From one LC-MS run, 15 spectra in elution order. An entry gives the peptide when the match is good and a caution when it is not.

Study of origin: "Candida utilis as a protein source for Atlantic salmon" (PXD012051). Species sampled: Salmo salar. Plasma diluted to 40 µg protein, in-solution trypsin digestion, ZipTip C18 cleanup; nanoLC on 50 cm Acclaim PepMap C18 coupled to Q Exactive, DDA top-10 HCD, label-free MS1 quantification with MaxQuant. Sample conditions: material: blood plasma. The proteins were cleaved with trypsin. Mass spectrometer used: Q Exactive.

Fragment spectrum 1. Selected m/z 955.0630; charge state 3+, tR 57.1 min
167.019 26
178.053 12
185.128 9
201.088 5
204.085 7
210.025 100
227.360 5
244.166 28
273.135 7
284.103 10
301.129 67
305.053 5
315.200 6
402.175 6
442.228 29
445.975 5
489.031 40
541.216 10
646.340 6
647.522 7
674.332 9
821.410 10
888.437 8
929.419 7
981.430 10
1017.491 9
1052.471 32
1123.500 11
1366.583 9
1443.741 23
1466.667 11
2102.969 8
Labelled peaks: {"244.166": "y2", "315.200": "y3", "674.332": "y6", "821.410": "y7", "981.430": "y8", "1052.471": "y9", "1123.500": "y10", "301.129": "b2", "402.175": "b3", "1366.583": "b11", "273.135": "a2"}
Rank 1: YHTMKDKC[Carbamidomethyl]C[Carbamidomethyl]AAEDQAAC[Carbamidomethyl]FTEEAPK isolated at M+2 (55%); or YHTMKDKC[Carbamidomethyl]C[Carbamidomethyl]AAEDQ[Deamidated]AAC[Carbamidomethyl]FTEEAPK isolated at M+1 (35%)

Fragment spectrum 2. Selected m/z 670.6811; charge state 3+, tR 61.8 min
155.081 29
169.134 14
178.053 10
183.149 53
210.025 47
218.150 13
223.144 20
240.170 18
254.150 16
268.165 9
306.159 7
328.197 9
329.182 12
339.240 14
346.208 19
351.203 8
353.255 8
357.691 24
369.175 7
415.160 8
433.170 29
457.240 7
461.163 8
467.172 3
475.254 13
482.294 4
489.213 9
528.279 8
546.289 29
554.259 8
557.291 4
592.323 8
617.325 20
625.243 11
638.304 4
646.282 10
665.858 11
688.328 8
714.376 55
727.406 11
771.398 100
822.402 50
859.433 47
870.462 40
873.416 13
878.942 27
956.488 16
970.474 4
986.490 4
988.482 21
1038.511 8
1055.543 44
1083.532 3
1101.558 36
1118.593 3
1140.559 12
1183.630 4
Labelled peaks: {"218.150": "y2", "346.208": "y3", "475.254": "y4", "546.289": "y5", "617.325": "y6", "714.376": "y7", "357.691": "y7 2+", "771.398": "y8", "870.462": "y9", "1055.543": "y11", "528.279": "y11 2+", "1183.630": "y12", "592.323": "y12 2+", "665.858": "y13 2+", "822.402": "y16 2+", "878.942": "y17 2+", "254.150": "b3", "1140.559": "b11", "328.197": "y3-H2O", "329.182": "y3-NH3", "457.240": "y4-H2O", "1038.511": "y11-NH3", "155.081": "internal GP", "268.165": "internal GPL", "369.175": "internal PAAE", "461.163": "internal TN[Ammonia-loss]DF"}
Rank 1: VGPLTN[Ammonia-loss]DFKGQVGPAAEQAK (70%)

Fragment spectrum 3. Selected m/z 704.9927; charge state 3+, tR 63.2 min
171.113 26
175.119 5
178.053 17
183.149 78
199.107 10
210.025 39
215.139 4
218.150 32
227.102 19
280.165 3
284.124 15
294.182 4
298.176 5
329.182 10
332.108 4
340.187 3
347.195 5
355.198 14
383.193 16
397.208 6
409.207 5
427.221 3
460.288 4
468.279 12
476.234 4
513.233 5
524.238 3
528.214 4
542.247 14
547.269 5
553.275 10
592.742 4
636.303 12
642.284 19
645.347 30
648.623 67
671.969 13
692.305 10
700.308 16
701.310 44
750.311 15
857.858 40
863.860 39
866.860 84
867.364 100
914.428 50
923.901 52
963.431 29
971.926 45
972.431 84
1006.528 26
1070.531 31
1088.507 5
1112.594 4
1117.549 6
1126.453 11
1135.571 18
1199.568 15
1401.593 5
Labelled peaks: {"218.150": "y2", "347.195": "y3", "476.234": "y4", "547.269": "y5", "1088.507": "y11", "866.860": "y16 2+", "971.926": "y18 2+", "671.969": "y19 3+", "171.113": "b2", "468.279": "b5", "750.311": "b7", "513.233": "b9 2+", "329.182": "y3-H2O", "1199.568": "y12-NH3", "857.858": "y16-H2O 2+", "963.431": "y18-NH3 2+", "280.165": "internal PLS-H2O", "298.176": "internal PLS", "867.364": "y16 2+ isotope", "972.431": "y18 2+ isotope"}
Rank 1: VAPLSEDFKGQMGPAAEEAK with a potassium ion in place of a proton (+37.956 Da) (unlocalised) (40%)

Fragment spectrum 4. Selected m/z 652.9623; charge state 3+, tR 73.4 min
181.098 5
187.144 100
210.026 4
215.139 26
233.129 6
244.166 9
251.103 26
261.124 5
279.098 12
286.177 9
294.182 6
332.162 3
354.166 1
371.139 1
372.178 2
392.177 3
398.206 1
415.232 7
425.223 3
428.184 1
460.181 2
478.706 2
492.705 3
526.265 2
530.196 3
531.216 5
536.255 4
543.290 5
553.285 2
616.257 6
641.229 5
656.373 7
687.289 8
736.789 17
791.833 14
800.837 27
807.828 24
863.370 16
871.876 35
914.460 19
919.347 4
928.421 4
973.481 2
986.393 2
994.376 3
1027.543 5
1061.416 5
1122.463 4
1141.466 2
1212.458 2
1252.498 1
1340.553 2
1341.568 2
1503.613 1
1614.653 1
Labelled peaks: {"294.182": "y2", "425.223": "y3", "553.285": "y4", "973.481": "y7", "1340.553": "y10", "1503.613": "y11", "800.837": "y12 2+", "871.876": "y14 2+", "928.421": "y15 2+", "215.139": "b2", "286.177": "b3", "536.255": "y4-NH3", "1122.463": "y8-H2O", "1252.498": "y9-NH3", "791.833": "y12-H2O 2+", "863.370": "y14-NH3 2+", "187.144": "a2", "233.129": "internal PY-CO", "261.124": "internal PY", "332.162": "internal APY"}
Rank 1: TLAAPYAEEYKEQMFK + a calcium ion in place of two protons (+37.947 Da) (site open) (90%)

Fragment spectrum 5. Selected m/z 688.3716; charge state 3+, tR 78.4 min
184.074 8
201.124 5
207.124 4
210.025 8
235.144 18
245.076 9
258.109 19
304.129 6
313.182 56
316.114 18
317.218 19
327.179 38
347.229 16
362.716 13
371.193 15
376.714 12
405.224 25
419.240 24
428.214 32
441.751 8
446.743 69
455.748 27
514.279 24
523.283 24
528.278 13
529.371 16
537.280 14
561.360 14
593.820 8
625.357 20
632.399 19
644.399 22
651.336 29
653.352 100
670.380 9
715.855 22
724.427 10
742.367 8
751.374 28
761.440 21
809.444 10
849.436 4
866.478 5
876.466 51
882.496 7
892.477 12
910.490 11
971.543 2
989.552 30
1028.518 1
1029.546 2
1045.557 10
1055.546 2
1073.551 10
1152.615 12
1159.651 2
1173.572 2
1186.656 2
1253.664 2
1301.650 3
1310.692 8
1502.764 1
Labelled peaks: no ion series assigned
Rank 1: unassigned

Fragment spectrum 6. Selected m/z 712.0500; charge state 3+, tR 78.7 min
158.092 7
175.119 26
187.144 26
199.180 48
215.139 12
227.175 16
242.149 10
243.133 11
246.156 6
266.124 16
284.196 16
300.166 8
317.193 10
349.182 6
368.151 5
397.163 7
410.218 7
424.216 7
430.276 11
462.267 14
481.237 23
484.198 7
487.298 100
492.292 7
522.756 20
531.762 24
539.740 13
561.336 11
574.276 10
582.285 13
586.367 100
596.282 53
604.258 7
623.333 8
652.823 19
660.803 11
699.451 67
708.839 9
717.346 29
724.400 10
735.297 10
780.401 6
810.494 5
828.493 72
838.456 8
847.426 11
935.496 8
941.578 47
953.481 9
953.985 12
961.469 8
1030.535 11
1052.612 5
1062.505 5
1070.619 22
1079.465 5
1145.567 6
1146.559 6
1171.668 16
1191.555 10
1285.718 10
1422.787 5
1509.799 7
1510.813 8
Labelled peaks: {"175.119": "y1", "246.156": "y2", "317.193": "y3", "430.276": "y4", "487.298": "y5", "586.367": "y6", "699.451": "y7", "828.493": "y8", "941.578": "y9", "1070.619": "y10", "1171.668": "y11", "1285.718": "y12", "1509.799": "y14", "953.481": "y18 2+", "227.175": "b2", "284.196": "b3", "492.292": "b5", "623.333": "b6", "847.426": "b8", "424.216": "b8 2+", "961.469": "b9", "481.237": "b9 2+", "1062.505": "b10", "531.762": "b10 2+", "1191.555": "b11", "596.282": "b11 2+", "652.823": "b12 2+", "717.346": "b13 2+", "158.092": "y1-NH3", "300.166": "y3-NH3", "1052.612": "y10-H2O", "522.756": "b10-H2O 2+", "708.839": "b13-NH3 2+", "199.180": "a2", "215.139": "internal EL-CO", "242.149": "internal LGA", "243.133": "internal EL", "266.124": "internal GAH", "397.163": "internal GAHM", "953.985": "y18 2+ isotope", "1510.813": "y14 isotope"}
Rank 1: LLGAHMSHNTELEIVGLAAR isolated at M+2 (99%)
Modifications: none; Calculated monoisotopic mass: 2131.1208 Da; Matched intensity: 81%

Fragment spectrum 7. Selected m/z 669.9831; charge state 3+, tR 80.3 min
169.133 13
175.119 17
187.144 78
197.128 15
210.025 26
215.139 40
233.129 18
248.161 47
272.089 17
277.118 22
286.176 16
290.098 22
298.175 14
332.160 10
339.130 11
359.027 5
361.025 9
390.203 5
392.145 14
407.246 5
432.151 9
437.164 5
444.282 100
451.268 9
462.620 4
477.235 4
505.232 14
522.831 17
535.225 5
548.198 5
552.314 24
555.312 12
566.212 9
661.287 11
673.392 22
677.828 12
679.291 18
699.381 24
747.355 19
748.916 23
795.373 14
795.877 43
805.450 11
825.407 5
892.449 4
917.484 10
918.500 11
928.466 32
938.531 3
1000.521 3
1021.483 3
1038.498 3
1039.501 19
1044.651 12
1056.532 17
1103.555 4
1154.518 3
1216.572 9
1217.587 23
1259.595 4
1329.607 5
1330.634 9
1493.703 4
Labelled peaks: {"248.161": "y2", "444.282": "y4", "673.392": "y6", "928.466": "y9", "1056.532": "y10", "1216.572": "y11", "290.098": "b3", "437.164": "b4", "566.212": "b5", "679.291": "b6", "555.312": "y5-NH3", "1039.501": "y10-NH3", "272.089": "b3-H2O", "548.198": "b5-H2O", "661.287": "b6-H2O", "298.175": "internal PVT", "390.203": "internal FEL", "392.145": "internal DFE", "505.232": "internal DFEL"}
Rank 1: SSDFELLC[Carbamidomethyl]QD[Dehydrated]GTTQPVTK (70%); or SSDFELLC[Carbamidomethyl]QDGT[Dehydrated]TQPVTK (15%)

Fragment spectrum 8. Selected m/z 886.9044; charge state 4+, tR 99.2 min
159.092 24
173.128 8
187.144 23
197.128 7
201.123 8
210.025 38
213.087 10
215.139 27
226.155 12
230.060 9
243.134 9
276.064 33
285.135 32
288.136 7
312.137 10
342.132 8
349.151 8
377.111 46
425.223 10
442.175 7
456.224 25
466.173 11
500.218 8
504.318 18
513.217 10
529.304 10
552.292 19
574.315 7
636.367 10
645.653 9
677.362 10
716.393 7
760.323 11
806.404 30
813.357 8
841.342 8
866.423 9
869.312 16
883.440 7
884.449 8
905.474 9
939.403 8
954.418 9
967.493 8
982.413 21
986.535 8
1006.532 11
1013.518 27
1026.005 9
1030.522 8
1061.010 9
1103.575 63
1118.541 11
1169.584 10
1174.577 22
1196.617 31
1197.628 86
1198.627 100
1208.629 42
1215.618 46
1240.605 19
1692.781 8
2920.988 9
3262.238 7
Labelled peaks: {"677.362": "y5", "806.404": "y6", "905.474": "y7", "1006.532": "y8", "1103.575": "y9", "552.292": "y9 2+", "276.064": "b2", "377.111": "b3", "159.092": "immonium W"}
Rank 1: C[Carbamidomethyl]DTWTIN[Deamidated]SFADGEIKIDC[Carbamidomethyl]QDAPTVEEC[Carbamidomethyl]IKK (50%); or C[Carbamidomethyl]DTWTINSFADGEIKIDC[Carbamidomethyl]QDAPTVEEC[Carbamidomethyl]IKK isolated at M+1 (35%)

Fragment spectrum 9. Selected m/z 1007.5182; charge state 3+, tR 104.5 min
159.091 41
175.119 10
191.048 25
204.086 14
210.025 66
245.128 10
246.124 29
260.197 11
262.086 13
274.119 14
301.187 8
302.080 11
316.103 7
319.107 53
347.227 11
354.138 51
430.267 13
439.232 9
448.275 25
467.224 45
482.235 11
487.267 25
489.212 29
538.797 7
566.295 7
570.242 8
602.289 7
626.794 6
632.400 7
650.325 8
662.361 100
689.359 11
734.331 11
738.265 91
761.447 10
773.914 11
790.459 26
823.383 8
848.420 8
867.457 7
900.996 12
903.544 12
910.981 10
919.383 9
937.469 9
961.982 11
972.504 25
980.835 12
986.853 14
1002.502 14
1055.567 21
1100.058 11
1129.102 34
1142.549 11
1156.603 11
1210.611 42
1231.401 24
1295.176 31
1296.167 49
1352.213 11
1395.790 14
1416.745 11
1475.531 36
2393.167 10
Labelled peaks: {"260.197": "y2", "347.227": "y3", "448.275": "y4", "632.400": "y6", "761.447": "y7", "773.914": "y14 2+", "1295.176": "y23 2+", "191.048": "b1", "262.086": "b2", "319.107": "b3", "489.212": "b5", "430.267": "y4-H2O"}
Rank 1: [Carbamyl]-M[Oxidation]AGLGLYGHYVRPHVGTYLDEAITSIK (40%)

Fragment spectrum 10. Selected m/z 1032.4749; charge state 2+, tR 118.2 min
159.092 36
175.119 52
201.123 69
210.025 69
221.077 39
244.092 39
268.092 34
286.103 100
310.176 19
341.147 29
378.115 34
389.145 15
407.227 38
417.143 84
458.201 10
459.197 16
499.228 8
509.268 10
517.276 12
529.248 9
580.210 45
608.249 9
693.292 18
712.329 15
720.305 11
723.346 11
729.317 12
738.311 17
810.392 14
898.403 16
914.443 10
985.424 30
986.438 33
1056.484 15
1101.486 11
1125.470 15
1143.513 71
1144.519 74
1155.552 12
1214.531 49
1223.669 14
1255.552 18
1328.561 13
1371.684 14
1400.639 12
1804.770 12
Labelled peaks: {"310.176": "y2", "407.227": "y3", "1144.519": "y9", "1371.684": "y11", "286.103": "b3", "417.143": "b4", "580.210": "b5", "693.292": "b6", "517.276": "y4-H2O", "914.443": "y7-H2O", "1255.552": "y10-NH3", "268.092": "b3-H2O", "341.147": "internal QPD", "738.311": "internal PDSFYQ"}
Rank 1: [Delta:H(2)C(2)]-DSGMYLVQPDSFYQPYK (40%)

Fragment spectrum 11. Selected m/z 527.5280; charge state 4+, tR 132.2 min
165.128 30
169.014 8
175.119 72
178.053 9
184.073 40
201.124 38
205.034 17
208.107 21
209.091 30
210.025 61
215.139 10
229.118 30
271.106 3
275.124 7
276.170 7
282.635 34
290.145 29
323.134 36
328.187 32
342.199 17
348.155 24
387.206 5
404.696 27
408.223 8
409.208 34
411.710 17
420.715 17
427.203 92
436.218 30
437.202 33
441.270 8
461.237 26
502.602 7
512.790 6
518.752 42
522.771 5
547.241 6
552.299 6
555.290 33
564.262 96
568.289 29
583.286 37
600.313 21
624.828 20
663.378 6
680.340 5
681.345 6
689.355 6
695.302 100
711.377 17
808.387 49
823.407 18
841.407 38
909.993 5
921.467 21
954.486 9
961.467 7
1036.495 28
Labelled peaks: {"175.119": "y1", "290.145": "y2", "427.203": "y3", "564.262": "y4", "282.635": "y4 2+", "695.302": "y5", "348.155": "y5 2+", "808.387": "y6", "404.696": "y6 2+", "921.467": "y7", "461.237": "y7 2+", "1036.495": "y8", "518.752": "y8 2+", "568.289": "y9 2+", "624.828": "y10 2+", "689.355": "y11 2+", "502.602": "y12 3+", "547.241": "y4-NH3", "680.340": "y11-H2O 2+", "208.107": "b2-H2O", "209.091": "b2-NH3", "323.134": "b3-H2O", "436.218": "b4-H2O", "437.202": "b4-NH3", "583.286": "b5-H2O", "711.377": "b6-H2O", "841.407": "b7-NH3", "420.715": "b7-H2O 2+", "954.486": "b8-NH3", "522.771": "precursor-H2O 4+", "201.124": "internal DL-CO", "229.118": "internal DL", "275.124": "internal HH", "276.170": "internal FK", "328.187": "internal LVD", "342.199": "internal ELV", "441.270": "internal LVDL"}
Rank 1: QPDLFKELVDLLMHHDR isolated at M+1 (99%)
Modifications: none; Calculated monoisotopic mass: 2105.0728 Da; Matched intensity: 76%

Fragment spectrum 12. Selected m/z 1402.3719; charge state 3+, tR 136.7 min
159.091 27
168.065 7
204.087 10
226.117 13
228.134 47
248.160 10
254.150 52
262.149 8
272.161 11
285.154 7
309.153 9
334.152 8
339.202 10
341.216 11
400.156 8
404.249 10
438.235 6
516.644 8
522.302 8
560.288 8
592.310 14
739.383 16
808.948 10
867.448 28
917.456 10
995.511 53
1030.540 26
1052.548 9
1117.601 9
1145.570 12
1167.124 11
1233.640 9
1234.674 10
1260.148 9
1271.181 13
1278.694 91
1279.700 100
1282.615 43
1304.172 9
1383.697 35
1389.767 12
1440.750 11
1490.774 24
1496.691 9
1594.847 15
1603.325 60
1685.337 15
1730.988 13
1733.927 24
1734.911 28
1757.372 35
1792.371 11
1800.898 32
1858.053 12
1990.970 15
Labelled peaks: {"248.160": "y2", "404.249": "y4", "592.310": "y6", "739.383": "y7", "1389.767": "y13", "808.948": "y15 2+", "1858.053": "y17", "1167.124": "y21 2+", "1383.697": "y25 2+", "1490.774": "y27 2+", "1603.325": "y29 2+", "272.161": "b3", "560.288": "y11-NH3 2+", "254.150": "b3-H2O", "341.216": "internal LQV", "159.091": "immonium W"}
Rank 1: GTLFWSGSYPQTLC[Carbamidomethyl]SGESQFLQLQVRPGQLVFGMGVTK isolated at M+1 (60%); or GTLFWSGSYPQ[Deamidated]TLC[Carbamidomethyl]SGESQFLQLQVRPGQLVFGMGVTK (30%)

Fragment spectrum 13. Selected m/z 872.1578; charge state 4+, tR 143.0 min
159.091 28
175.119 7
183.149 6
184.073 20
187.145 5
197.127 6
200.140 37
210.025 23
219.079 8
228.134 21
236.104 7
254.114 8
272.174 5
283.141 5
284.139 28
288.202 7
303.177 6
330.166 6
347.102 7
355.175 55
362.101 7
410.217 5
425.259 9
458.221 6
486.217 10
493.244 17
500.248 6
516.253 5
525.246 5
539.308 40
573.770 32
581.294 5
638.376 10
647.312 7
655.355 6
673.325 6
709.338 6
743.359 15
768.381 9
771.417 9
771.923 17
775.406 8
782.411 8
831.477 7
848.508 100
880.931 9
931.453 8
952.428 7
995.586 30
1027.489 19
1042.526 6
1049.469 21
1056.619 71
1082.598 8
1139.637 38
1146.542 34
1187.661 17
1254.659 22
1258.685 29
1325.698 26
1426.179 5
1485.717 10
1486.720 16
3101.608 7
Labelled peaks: {"175.119": "y1", "288.202": "y2", "425.259": "y3", "539.308": "y4", "638.376": "y5", "848.508": "y7", "995.586": "y8", "1082.598": "y9", "1139.637": "y10", "1254.659": "y11", "1325.698": "y12", "1485.717": "y13", "743.359": "y13 2+", "880.931": "y16 2+", "931.453": "y17 2+", "228.134": "b2", "500.248": "b6", "831.477": "y7-NH3", "581.294": "b7-H2O", "768.381": "b8-NH3", "200.140": "a2", "330.166": "internal TLD", "347.102": "internal C[Carbamidomethyl]AD", "362.101": "internal DMD", "159.091": "immonium W", "1486.720": "y13 isotope"}
Rank 1: NLGGASVWTLDMDDFTGAFC[Carbamidomethyl]ADGSFPLVNHLR isolated at M+2 (99%)
Modifications: carbamidomethylation on C20; Calculated monoisotopic mass: 3482.6024 Da; Matched intensity: 47%

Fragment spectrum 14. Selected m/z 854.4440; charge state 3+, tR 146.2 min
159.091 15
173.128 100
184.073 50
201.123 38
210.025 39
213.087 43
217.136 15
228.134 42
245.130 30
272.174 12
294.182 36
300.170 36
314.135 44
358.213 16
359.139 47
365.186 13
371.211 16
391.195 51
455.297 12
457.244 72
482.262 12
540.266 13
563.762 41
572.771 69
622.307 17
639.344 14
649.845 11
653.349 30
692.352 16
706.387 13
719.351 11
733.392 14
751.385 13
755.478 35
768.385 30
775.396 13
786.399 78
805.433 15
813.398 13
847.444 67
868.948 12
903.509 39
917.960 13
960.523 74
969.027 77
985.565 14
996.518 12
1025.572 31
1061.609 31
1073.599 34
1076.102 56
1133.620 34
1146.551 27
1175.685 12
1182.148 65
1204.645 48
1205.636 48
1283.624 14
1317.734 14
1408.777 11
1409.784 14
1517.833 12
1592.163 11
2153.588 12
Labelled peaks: {"294.182": "y2", "457.244": "y3", "733.392": "y5", "847.444": "y6", "960.523": "y7", "1073.599": "y8", "1204.645": "y9", "1317.734": "y10", "786.399": "b7", "572.771": "b10 2+", "622.307": "b11 2+", "768.385": "b7-H2O", "563.762": "b10-H2O 2+", "358.213": "internal LML", "359.139": "internal PNM[Oxidation]", "391.195": "internal LNY", "455.297": "internal LKNV"}
Rank 1: ESLKNVDPNM[Oxidation]VLMLLNYLYFK isolated at M+1 (98%)
Modifications: oxidation on M10; Calculated monoisotopic mass: 2559.3117 Da; Matched intensity: 37%

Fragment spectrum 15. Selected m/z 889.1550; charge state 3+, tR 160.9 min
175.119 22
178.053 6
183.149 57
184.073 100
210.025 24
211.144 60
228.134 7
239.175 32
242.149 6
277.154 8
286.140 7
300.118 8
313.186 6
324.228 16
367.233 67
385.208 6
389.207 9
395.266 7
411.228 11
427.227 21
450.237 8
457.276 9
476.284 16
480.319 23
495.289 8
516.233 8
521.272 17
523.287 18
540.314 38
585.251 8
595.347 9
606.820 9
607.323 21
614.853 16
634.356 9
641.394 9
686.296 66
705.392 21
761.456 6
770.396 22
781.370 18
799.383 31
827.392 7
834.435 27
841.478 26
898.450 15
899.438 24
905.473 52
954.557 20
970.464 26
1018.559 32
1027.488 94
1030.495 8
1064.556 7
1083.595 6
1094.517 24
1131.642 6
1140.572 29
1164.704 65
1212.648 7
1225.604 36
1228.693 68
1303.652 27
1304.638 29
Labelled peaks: {"450.237": "y4", "521.272": "y5", "634.356": "y6", "705.392": "y7", "834.435": "y8", "905.473": "y9", "1018.559": "y10", "1131.642": "y11", "1228.693": "y12", "614.853": "y12 2+", "313.186": "b3", "427.227": "b4", "540.314": "b5", "1225.604": "b12", "457.276": "y5-CH4SO", "641.394": "y7-CH4SO", "841.478": "y9-CH4SO", "954.557": "y10-CH4SO", "523.287": "b5-NH3", "286.140": "internal LGD", "300.118": "internal PDS", "324.228": "internal PLI", "385.208": "internal GDLV", "395.266": "internal PLIA", "595.347": "internal PLIAEA"}
Rank 1: LAQNLPDSTLGDLVPLIAEALAM[Oxidation]GVK (99%)
Modifications: oxidation on M23; Calculated monoisotopic mass: 2664.4408 Da; Mass error: +0.9 ppm; Matched intensity: 33%